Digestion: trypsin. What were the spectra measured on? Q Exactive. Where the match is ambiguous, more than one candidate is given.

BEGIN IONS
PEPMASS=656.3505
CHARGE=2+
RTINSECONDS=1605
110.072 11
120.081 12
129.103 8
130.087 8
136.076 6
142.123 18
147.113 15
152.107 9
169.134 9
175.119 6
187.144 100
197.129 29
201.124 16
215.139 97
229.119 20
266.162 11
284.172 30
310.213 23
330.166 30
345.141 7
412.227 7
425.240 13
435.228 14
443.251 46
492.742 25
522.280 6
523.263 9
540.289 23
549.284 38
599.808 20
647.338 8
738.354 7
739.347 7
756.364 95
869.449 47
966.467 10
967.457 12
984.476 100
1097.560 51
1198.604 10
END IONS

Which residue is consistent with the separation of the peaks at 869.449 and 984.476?
Spacing 115.027 -> aspartate (D), residue mass 115.027.

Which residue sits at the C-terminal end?
The residue is lysine (K).

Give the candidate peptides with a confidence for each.
* LTIDITDQQHK, probability 0.99

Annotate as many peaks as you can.
immonium H (110.072), y1-H2O (129.103), y1-NH3 (130.087), y1 (147.113), a2 (187.144), b2-H2O (197.129), internal ID-CO (201.124), b2 (215.139), internal ID (229.119), y2-H2O (266.162), y2 (284.172), b3-H2O (310.213), internal TID (330.166), internal TDQ (345.141), y3 (412.227), b4-H2O (425.240), y7++ (435.228), b4 (443.251), y8++ (492.742), y4-H2O (522.280), y4-NH3 (523.263), y4 (540.289), y9++ (549.284), y10++ (599.808), prec-H2O++ (647.338), y6-H2O (738.354), y6-H2O isotope (739.347), y6 (756.364), y7 (869.449), y8-H2O (966.467), y8-NH3 (967.457), y8 (984.476), y9 (1097.560), y10 (1198.604)

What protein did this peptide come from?
Antitoxin (GPY51_04060, A0A6L9JMV9), residues 4 to 14.

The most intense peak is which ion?
Ion: y8. m/z: 984.476. Corresponds to the last 8 residues (DITDQQHK), charge 1+.

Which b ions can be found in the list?
b2 and b4.